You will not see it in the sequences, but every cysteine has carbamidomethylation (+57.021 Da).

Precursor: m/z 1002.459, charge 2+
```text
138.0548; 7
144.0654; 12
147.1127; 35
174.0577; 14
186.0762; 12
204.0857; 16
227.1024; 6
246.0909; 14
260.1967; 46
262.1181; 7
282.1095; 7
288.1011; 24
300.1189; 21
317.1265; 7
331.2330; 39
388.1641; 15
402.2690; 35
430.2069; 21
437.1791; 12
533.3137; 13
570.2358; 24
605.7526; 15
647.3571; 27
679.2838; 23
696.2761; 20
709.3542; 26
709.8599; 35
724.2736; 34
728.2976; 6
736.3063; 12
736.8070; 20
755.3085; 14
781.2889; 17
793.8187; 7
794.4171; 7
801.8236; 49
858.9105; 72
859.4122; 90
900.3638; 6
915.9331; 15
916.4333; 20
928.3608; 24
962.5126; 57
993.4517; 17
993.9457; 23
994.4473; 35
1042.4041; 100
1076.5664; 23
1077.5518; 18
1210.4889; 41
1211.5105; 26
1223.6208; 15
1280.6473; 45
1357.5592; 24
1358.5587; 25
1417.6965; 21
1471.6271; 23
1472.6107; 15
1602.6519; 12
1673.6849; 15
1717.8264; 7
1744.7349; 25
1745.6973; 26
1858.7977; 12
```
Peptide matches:
#1 (+42.01)-MNPSDHGFNPAFNMAAIK (firm, 99%)
Molecular formula: C88H130N24O26S2
Theoretical neutral mass: 2002.9030 Da
Explained intensity: 88%
Bond coverage: 15 of 17
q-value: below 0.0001
From protein: GAE domain-containing protein (NEZAVI_LOCUS12051, A0A9P0HK01)
Organism: Nezara viridula
Peak annotations:
m/z 1042.4041: b9
m/z 859.4122: y16 2+ M+1
m/z 858.9105: y16 2+
m/z 962.5126: y9
m/z 801.8236: b14 2+
m/z 260.1967: y2
m/z 1280.6473: y12
m/z 1210.4889: b11
m/z 331.2330: y3
m/z 147.1127: y1
m/z 402.2690: y4
m/z 709.8599: y13 2+ M+1
m/z 994.4473: precursor-NH3 2+ M+1
m/z 724.2736: b6
m/z 647.3571: y6
m/z 709.3542: y13 2+
m/z 1744.7349: b16
m/z 1358.5587: b12 M+1
m/z 1357.5592: b12
m/z 288.1011: b2
m/z 570.2358: b10 2+
m/z 928.3608: b8
m/z 993.9457: precursor-NH3 2+
m/z 679.2838: b12 2+
m/z 1076.5664: y10
m/z 1471.6271: b13
m/z 430.2069: int. FNPA
m/z 1417.6965: y13
m/z 300.1189: int. PSD
m/z 696.2761: a6
m/z 736.8070: b13 2+ M+1
m/z 916.4333: y17 2+ M+1
m/z 993.4517: precursor-H2O 2+
m/z 781.2889: b7
m/z 605.7526: b11 2+
m/z 1223.6208: y11
m/z 388.1641: int. NMAA
m/z 1673.6849: b15
m/z 915.9331: y17 2+
m/z 174.0577: b1
m/z 246.0909: int. NM
m/z 533.3137: y5
m/z 437.1791: int. PSDH
m/z 1602.6519: b14
m/z 736.3063: b13 2+
m/z 282.1095: int. PSD-H2O
m/z 794.4171: y7
m/z 262.1181: int. FN
m/z 317.1265: int. NMA
m/z 900.3638: a8

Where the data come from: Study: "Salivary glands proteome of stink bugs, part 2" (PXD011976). Sample origin: Nezara viridula. Conditions of this sample: material: salivary glands; sex and stage: mature female; extract: soluble protein extract, trypsin digest. For digestion, trypsin was used. Spectrometer: Q Exactive Plus.